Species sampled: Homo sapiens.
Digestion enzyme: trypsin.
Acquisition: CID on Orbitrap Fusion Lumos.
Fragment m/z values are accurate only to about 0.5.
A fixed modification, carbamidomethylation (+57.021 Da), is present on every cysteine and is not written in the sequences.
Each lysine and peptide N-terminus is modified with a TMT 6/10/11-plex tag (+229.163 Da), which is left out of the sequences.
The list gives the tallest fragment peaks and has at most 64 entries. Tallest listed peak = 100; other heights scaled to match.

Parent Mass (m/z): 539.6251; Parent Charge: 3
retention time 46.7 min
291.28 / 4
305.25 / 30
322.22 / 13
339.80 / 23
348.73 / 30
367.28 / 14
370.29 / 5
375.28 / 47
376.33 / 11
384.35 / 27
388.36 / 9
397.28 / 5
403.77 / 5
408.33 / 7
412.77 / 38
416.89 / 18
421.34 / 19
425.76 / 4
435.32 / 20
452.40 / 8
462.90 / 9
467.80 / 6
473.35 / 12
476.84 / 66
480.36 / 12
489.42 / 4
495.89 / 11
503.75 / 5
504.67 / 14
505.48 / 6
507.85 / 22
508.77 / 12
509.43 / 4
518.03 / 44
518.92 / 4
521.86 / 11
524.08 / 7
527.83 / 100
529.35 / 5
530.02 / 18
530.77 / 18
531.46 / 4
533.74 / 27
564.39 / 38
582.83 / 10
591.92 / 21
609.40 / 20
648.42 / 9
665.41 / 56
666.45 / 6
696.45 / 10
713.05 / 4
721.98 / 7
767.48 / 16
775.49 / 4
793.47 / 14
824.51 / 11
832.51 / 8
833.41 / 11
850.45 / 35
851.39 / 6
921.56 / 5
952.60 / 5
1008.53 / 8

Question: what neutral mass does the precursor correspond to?
Result 1615.853 Da; calc: (m/z − 1.00728) × 3.

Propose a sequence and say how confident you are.
HLESAGQTEIFR, 99%

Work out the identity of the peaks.
y(2): 322.22
y(3): 435.32
y(4): 564.39
y(5): 665.41
y(6): 793.47
y(6)^2: 397.28
y(7): 850.45
y(7)^2: 425.76
y(8): 921.56
y(9): 1008.53
y(9)^2: 504.67
b(1): 367.28
b(2): 480.36
b(3): 609.40
b(4): 696.45
b(4)^2: 348.73
b(5): 767.48
b(5)^2: 384.35
b(6): 824.51
b(6)^2: 412.77
b(7): 952.60
b(7)^2: 476.84
b(9)^2: 591.92
b(11)^2: 721.98
y(6)-H2O: 775.49
y(6)-H2O^2: 388.36
y(7)-H2O: 832.51
y(7)-NH3: 833.41
y(7)-H2O^2: 416.89
y(9)-H2O^2: 495.89
b(6)-H2O^2: 403.77
b(7)-H2O^2: 467.80
b(9)-H2O^2: 582.83
b(11)-H2O^2: 713.05
b(3)^2 or y(2)-NH3: 305.25
b(10)^2 or y(5)-NH3: 648.42
precursor-H2O^3: 533.74
y(5) iso1: 666.45
y(7) iso1: 851.39

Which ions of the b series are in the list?
b1, b2, b3, b4, b5, b6, b7, b9 and b11.

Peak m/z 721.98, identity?
The ion b(11)^2 accounts for m/z 721.98: the first 11 residues (HLESAGQTEIF), charge 2+.

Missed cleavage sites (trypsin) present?
Zero.

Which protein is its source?
Spermatogenesis-defective protein 39 homolog (VIPAS39, Q9H9C1), residues 309 to 320.